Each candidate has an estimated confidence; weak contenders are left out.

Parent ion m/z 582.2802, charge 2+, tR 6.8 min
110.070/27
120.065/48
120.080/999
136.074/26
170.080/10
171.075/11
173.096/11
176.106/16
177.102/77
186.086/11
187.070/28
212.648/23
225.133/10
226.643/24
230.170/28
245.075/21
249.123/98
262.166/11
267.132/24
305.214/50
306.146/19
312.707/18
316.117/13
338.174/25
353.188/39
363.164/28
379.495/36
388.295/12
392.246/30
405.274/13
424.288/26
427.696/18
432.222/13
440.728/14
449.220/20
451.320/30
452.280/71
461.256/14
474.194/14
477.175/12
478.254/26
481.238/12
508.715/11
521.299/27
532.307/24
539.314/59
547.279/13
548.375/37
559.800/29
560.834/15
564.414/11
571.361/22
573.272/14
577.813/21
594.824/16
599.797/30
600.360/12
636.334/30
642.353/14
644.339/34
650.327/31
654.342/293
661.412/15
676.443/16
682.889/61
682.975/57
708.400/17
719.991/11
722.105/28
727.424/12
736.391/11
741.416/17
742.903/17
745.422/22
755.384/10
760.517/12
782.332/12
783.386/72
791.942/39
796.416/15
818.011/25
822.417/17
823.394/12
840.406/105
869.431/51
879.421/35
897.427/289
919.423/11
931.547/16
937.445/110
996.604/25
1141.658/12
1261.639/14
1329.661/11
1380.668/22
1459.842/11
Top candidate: [TMTpro]-FSDEGGFT
Assignment confidence: 0.99
Modified residues: a TMTpro tag on the N-terminus | Monoisotopic mass: 1162.5467 Da | Error: -0.7 ppm | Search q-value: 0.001 | Source protein: Myelin-oligodendrocyte glycoprotein (MOG, Q16653) | Precursor neutral mass: 1162.546 Da
Peak annotations:
y1+ 120.065
immonium F 120.080
int EG 187.070
int DE 245.075
y2-H2O+ 249.123
y2+ 267.132
whole tag 305.214
y3-H2O+ 306.146
y4-H2O+ 363.164
a1+ 424.288
b1+ 452.280
b2-H2O+ 521.299
b2+ 539.314
p-H2O++ 573.272
b3-H2O+ 636.334
b3+ 654.342
a4+ 755.384
b4+ 783.386
b5+ 840.406
a6+ 869.431
b6-H2O+ 879.421
b6+ 897.427

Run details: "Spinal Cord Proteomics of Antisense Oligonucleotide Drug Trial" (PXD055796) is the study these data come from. Organism: Homo sapiens. Sample conditions: run type: fraction series; material: spinal cord tissue; extract: high-pH reversed-phase peptide fraction; fraction: 49. Peptides were produced with trypsin as the protease. Fragmentation was carried out by HCD, with Orbitrap Astral as the instrument.